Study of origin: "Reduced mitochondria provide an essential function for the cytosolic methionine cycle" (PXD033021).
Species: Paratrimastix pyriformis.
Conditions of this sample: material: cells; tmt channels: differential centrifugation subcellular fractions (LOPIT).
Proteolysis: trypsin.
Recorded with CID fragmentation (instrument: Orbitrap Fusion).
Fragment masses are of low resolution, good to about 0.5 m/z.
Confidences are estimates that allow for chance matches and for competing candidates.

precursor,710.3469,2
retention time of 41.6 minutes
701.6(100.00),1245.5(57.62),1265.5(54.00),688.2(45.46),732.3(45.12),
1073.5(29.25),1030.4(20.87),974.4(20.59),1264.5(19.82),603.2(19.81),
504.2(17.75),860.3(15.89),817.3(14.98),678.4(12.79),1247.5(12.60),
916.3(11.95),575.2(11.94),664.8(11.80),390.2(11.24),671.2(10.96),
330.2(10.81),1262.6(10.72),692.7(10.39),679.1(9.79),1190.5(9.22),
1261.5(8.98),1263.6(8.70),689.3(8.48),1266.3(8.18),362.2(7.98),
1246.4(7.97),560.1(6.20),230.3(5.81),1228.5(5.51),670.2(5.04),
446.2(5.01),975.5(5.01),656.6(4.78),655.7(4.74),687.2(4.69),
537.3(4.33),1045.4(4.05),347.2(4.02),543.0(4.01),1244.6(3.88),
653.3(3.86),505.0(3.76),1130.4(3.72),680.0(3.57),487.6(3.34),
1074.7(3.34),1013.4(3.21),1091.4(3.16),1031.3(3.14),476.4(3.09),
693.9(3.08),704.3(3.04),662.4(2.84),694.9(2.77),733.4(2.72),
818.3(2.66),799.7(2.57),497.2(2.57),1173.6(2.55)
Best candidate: (+229.16)-C(+57.02)NVEQNVGDR (0.99)
PTMs: a TMT 6/10/11-plex tag on the N-terminus and carbamidomethylation on C1
Theoretical neutral mass: 1418.6775 Da
Share of listed intensity explained: 66%
Bonds covered: 9 of 9
Protein: 60S ribosomal protein L8-3 (PAPYR_2809, A0ABQ8UP62)
Residues: 607-616
Taxon: Paratrimastix pyriformis
Stretches of unproven order: none
Fragment matches: 701.6 p-H2O 2+, 1245.5 b9, 688.2 y6, 732.3 b4, 1073.5 b7, 1030.4 y9, 974.4 b6, 603.2 b3, 504.2 b2, 860.3 b5, 817.3 y7, 916.3 y8, 575.2 a3, 390.2 b1, 671.2 y6-NH3, 689.3 y6 isotope, 362.2 a1, 1246.4 b9 isotope, 1228.5 b9-NH3, 670.2 y6-H2O, 446.2 y4, 975.5 b6 isotope, 1045.4 a7, 347.2 y3, 505.0 b2 isotope, 1130.4 b8, 1074.7 b7 isotope, 1013.4 y9-NH3, 1031.3 y9 isotope, 704.3 a4, 733.4 b4 isotope, 818.3 y7 isotope